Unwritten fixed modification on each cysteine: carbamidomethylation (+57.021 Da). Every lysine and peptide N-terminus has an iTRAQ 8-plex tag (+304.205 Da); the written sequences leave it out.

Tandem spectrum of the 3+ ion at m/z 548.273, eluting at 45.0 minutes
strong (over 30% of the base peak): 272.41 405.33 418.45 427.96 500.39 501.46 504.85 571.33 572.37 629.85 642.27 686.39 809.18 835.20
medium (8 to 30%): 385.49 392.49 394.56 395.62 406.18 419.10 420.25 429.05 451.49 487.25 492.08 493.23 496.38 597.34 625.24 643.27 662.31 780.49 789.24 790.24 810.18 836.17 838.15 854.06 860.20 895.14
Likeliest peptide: EM(+31.99)GEAFAADIPR, 85%
Modifications: dioxidation on M2
Chemical formula: C63[13C]7H111N18[15N]O24S
Share of listed intensity explained: 43%
Cleavages seen: 7 of 11
Source protein: AP-2 complex subunit alpha (Ap2a1, A0A8I6A4J2)
Neutral mass: 1641.797 Da
Fragment assignments: y5 = 571.33, b6 2+ = 501.46, b10 2+ = 686.39, y4 = 500.39, y6 = 642.27, b9 2+ = 629.85, y2 = 272.41, y7 = 789.24, y3 = 385.49, y6 isotope = 643.27, y7 2+ = 395.62, y7 isotope = 790.24, b2 = 597.34

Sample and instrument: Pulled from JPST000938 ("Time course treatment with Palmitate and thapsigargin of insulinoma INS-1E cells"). Sample: Rattus rattus. Conditions of this sample: material: INS-1E insulinoma cells; strain: INS-1E. Enzyme: trypsin. The mass spectrometer used was LTQ Orbitrap Velos, with CID as the fragmentation method. Fragment tolerance: 0.5 m/z.